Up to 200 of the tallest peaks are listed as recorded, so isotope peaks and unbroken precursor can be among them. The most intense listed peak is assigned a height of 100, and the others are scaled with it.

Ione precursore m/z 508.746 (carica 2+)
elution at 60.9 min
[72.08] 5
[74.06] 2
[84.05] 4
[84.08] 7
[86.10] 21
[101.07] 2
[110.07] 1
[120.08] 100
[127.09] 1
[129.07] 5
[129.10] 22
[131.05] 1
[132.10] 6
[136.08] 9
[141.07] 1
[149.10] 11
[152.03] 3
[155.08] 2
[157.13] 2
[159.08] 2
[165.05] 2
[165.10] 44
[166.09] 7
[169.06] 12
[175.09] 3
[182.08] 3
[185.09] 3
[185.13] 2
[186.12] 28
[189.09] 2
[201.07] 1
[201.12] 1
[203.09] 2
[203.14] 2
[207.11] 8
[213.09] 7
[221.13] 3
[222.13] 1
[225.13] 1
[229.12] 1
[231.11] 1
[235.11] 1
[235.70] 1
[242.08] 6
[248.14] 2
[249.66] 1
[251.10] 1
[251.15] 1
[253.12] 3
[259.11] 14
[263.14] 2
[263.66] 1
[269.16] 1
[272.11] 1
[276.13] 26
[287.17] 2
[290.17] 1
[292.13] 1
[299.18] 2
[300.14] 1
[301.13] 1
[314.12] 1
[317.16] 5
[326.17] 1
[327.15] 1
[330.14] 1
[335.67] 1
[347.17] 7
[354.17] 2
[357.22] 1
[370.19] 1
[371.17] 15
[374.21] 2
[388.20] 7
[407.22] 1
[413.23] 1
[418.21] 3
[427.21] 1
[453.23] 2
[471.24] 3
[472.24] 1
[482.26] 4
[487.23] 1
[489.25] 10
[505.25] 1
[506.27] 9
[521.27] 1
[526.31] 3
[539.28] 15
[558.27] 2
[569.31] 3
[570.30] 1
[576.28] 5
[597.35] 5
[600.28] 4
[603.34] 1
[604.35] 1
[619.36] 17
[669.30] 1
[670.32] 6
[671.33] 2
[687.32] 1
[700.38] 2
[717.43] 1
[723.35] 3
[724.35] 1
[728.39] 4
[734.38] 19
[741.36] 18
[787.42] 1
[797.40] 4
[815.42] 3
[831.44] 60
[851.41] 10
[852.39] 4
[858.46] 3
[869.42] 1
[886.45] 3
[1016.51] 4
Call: FQAMGKTSF [99%]
Chemical formula: C46H69N11O13S
Calculated mass: 1015.4797 Da
Matched intensity: 37%
Backbone bonds with an ion: 8 of 8
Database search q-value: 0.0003
Source protein: Cytokine-like nuclear factor N-PAC (GLYR1, Q49A26)
Organism: Homo sapiens
Observed mass: 1015.477 Da
Residues whose order the peaks leave open: none
Labelled peaks: 74.06 T immonium, 84.05 Q-NH3 immonium, 84.08 K-NH3 immonium, 101.07 Q immonium, 120.08 F immonium, 166.09 y1, 235.11 y2-H2O, 248.14 a2, 253.12 y2, 259.11 b2-NH3, 269.16 internal-GKT-H2O, 276.13 b2, 287.17 internal-GKT, 317.16 internal-MGK, 327.15 y6-NH3++, 330.14 b3-NH3, 335.67 y6++, 347.17 b3, 354.17 y3, 374.21 internal-GKTS, 388.20 internal-AMGK, 418.21 internal-MGKT, 482.26 y4, 521.27 y5-H2O, 539.28 y5, 670.32 y6, 723.35 y7-H2O, 724.35 y7-H2O 13C, 741.36 y7, 851.41 b8, 852.39 y8-NH3, 869.42 y8

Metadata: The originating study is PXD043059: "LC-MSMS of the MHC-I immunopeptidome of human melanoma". Biological source: Homo sapiens. Prep note: protease digestion skipped. MS/MS acquired on orbitrap.